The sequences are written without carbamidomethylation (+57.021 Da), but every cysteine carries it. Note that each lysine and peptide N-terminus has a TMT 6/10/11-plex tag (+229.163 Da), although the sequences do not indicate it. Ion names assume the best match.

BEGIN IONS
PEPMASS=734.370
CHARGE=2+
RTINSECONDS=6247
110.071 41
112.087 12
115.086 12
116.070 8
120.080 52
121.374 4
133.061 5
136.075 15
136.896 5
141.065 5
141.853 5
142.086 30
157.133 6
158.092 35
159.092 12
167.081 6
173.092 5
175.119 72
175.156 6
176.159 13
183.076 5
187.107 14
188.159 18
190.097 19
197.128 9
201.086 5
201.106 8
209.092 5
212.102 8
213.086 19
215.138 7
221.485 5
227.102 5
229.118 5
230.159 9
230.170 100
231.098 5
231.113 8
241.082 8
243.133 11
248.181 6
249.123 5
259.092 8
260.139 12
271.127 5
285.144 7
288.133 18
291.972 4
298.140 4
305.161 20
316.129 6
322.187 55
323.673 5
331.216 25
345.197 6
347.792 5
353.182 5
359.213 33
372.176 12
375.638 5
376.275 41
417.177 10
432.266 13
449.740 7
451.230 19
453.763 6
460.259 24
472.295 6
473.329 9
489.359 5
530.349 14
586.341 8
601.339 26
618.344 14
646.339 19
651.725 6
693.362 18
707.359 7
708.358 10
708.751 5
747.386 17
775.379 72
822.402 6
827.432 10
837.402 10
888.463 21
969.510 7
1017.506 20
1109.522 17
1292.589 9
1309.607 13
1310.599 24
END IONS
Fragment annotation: y1 +R at 175.119; y2 +F at 322.187; y3 +E at 451.230; y6 +ELE at 822.402; y8 +TW at 1109.522; b1 +E at 359.213; b2 +T at 460.259; b3 +W at 646.339; b4 +E at 775.379; b5 +L at 888.463; b6 +E at 1017.506; y1-NH3 at 158.092; y2-NH3 at 305.161; a1 at 331.216; a2 at 432.266; a3 at 618.344; a4 at 747.386; int. EL-CO at 215.138; int. EE-CO at 231.098; int. EE-H2O at 241.082; int. EL at 243.133; int. EE at 259.092; int. TW-CO at 260.139; int. TW at 288.133; int. WE at 316.129; int. ELE at 372.176; int. TWE at 417.177; immonium R-NH3 at 112.087; immonium F at 120.080; immonium W at 159.092; tag ion at 230.170
Candidates, best first:
#1 ETWELEEFR - 99%
Calculated monoisotopic mass: 1466.7244 Da; Bonds covered: 8 of 8; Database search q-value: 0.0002; Organism: Homo sapiens; Observed mass: 1466.725 Da; Residues whose order the peaks leave open: none

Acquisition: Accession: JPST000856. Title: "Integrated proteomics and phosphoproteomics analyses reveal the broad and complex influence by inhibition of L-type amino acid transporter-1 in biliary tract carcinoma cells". Sampled organism(s): Homo sapiens. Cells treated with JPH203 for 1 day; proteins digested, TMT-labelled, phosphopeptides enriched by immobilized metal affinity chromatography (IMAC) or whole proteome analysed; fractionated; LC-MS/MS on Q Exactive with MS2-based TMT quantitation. Experimental condition: strain: KKU-213; material: biliary tract cancer cells; extract: whole proteome. The proteins underwent trypsin digestion. The mass spectrometer used for acquisition was Q Exactive.